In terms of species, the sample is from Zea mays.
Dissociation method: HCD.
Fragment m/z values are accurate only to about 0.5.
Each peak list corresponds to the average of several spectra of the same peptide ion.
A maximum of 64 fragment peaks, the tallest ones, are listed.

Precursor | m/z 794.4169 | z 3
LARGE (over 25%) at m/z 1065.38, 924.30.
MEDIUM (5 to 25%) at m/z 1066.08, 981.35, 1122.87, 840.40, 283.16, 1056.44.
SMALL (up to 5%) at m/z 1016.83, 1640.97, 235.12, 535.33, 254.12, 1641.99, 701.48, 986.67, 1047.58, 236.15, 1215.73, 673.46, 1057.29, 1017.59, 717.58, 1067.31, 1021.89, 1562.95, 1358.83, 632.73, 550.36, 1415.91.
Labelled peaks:
701.48	y7
924.30	y17^2
981.35	y18^2 +N
1016.83	y19^2 +A
1065.38	y20^2 +P
1122.87	y21^2 +D
1047.58	b20^2
235.12	b2-H2O
ID: HDPANPAVFSIYLVRPDGSGLR (good)
Modifications: none
Chemical formula: C107H165N31O31
Calculated mass: 2380.2288 Da
Matched intensity: 71%
Residues the ladder does not order: P6-R15, P16-G20, L21-R22